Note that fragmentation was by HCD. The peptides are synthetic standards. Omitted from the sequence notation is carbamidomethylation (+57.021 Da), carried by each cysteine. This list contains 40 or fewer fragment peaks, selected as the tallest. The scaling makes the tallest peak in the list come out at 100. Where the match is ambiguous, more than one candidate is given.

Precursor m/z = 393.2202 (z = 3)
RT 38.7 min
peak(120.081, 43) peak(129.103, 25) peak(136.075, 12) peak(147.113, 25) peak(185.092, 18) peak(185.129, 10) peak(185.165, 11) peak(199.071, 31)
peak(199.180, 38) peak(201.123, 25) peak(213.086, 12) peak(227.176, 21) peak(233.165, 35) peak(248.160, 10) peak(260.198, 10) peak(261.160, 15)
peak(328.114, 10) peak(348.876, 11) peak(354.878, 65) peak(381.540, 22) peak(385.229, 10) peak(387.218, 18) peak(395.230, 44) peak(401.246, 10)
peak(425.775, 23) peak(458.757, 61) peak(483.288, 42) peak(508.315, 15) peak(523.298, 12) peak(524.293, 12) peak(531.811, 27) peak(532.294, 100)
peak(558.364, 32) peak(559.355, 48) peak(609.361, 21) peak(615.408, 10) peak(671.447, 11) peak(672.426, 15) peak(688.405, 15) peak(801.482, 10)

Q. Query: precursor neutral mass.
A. Taking the proton mass 1.00728 off the m/z and then multiplying by 3 gives 1176.639 Da.

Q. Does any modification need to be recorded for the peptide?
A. No.

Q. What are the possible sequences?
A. DPDLKTLFTK
Chance of being right: 99%

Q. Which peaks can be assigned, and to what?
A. y9+++ at 354.878, y3 at 395.230, imm. F at 120.081, y8++ at 483.288, y9++ at 531.811, y1-H2O at 129.103, y1 at 147.113, y7++ at 425.775, y5 at 609.361, a2 at 185.092, parent-H2O+++ at 387.218, y4 at 508.315, y9-NH3++ at 523.298, b2 at 213.086, y2 at 248.160, b3 at 328.114